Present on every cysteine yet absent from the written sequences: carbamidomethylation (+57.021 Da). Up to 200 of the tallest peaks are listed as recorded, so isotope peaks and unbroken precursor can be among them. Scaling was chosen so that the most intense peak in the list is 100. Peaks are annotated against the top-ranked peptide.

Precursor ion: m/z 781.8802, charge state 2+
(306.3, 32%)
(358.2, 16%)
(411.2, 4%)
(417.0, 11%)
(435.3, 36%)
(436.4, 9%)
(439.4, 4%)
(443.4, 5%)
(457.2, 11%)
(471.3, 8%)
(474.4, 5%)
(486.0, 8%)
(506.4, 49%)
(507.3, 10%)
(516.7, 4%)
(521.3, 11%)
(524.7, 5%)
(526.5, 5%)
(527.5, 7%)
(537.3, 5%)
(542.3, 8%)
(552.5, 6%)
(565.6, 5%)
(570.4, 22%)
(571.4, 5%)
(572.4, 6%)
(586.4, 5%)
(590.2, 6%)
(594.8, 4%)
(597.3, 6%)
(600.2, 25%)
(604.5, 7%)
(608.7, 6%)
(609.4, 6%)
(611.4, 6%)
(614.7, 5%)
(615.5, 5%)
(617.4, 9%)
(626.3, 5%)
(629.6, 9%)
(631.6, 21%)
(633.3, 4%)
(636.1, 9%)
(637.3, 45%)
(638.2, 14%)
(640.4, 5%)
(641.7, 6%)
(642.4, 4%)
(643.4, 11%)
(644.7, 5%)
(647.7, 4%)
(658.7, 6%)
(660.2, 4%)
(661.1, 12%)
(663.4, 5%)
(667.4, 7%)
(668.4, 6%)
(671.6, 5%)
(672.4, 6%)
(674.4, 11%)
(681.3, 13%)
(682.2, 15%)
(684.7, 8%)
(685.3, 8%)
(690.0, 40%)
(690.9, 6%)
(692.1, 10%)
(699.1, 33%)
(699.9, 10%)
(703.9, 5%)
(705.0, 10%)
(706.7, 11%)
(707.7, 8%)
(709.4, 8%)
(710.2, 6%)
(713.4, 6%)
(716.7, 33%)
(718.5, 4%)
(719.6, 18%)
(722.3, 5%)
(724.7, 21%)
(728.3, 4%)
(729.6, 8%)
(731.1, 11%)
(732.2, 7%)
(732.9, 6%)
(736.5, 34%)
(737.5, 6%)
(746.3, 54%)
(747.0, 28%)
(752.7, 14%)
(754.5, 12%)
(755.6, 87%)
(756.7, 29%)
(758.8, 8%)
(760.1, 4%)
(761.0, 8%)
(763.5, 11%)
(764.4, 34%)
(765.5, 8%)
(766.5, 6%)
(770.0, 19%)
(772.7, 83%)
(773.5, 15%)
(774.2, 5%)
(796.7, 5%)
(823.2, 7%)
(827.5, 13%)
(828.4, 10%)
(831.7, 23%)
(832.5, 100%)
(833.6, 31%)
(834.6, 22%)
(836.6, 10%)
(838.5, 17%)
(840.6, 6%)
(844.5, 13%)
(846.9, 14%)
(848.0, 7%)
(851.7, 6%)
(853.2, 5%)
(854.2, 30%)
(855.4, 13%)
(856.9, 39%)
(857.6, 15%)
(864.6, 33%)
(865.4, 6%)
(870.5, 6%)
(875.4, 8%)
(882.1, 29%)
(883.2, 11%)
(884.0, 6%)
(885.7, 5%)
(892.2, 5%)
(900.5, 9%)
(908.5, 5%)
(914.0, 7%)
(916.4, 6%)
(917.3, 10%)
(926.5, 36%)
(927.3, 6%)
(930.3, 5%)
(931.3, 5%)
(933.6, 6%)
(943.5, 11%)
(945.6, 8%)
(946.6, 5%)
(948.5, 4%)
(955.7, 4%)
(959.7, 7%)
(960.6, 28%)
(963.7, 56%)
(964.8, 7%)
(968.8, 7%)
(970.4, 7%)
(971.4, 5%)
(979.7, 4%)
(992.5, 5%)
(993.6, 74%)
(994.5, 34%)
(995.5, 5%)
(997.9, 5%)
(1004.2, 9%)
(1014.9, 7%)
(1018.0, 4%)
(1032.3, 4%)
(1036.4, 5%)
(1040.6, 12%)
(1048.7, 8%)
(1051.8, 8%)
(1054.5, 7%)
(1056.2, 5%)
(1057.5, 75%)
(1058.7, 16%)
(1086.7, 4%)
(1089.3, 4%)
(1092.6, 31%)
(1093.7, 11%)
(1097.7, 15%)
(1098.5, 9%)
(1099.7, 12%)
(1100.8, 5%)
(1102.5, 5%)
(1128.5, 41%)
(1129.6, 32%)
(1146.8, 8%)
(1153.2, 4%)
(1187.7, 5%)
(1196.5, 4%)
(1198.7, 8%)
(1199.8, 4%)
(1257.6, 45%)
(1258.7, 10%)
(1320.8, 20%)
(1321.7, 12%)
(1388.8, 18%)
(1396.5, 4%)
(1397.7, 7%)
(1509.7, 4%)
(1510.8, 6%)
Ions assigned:
772.7 → parent-H2O(2+)
1057.5 → b9
993.6 → y8
506.4 → y4
637.3 → y5
1257.6 → b11
1128.5 → b10
926.5 → b8
435.3 → y3
736.5 → y6
994.5 → y8 M+1
864.6 → y7
1129.6 → b10 M+1
306.3 → y2
1092.6 → y9
570.4 → b5
1320.8 → y11
1388.8 → b12
1058.7 → b9 M+1
358.2 → b3
638.2 → y5 M+1
681.3 → b6-H2O
827.5 → b7
661.1 → y11(2+)
1040.6 → b9-NH3
1321.7 → y11 M+1
1093.7 → y9 M+1
1258.7 → b11 M+1
507.3 → y4 M+1
436.4 → y3 M+1
542.3 → a5
471.3 → b4
737.5 → y6 M+1
927.3 → b8 M+1
552.5 → b5-H2O
571.4 → b5 M+1
443.4 → a4
1187.7 → y10-H2O
Top hit: IEDLVEQVMAEMR (near certain)
PTMs: none; Calculated monoisotopic mass: 1561.7480 Da; Share of listed intensity explained: 34%; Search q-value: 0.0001; From protein: Glucokinase (B2M23_02045, A0AAC9W133); Location: 44-56; Order not shown by the fragments: I1-E2

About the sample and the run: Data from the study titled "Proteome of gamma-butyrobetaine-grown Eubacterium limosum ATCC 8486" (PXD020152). Taxonomy: Eubacterium limosum. Digestion enzyme: trypsin. Acquired on Orbitrap Fusion. The fragment scans are low resolution (about ±0.5 m/z).